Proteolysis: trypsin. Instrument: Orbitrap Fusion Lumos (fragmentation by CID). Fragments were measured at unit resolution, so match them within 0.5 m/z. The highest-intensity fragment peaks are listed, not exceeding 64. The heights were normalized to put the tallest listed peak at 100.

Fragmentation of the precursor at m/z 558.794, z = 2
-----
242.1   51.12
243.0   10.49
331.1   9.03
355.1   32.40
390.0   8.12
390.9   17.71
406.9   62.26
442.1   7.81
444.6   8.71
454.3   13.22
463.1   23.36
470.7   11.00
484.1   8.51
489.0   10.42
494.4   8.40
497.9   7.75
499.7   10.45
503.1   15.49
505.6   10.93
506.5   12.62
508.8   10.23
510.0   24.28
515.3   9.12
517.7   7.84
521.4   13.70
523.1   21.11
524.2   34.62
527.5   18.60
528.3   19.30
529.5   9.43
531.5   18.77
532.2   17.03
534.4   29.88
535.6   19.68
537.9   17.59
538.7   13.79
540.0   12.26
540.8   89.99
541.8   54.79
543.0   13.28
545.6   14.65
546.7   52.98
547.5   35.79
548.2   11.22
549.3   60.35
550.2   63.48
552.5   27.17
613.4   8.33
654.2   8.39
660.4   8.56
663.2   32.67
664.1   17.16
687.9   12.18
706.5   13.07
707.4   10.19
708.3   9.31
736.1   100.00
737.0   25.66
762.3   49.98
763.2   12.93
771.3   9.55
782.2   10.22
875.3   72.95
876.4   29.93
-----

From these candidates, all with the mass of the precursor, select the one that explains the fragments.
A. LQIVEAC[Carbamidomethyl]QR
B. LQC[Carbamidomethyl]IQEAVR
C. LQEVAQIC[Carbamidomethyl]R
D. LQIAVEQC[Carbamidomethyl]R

Which one? A, LQIVEAC[Carbamidomethyl]QR. The b and y ion matches total 9 for A, 3 for B, 5 for C and 7 for D.

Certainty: 99%
Interpreted peaks:
242.1,b2
355.1,b3
454.3,b4
463.1,y3
654.2,b6
663.2,y5
664.1,y5 13C
762.3,y6
763.2,y6 13C
875.3,y7
876.4,y7 13C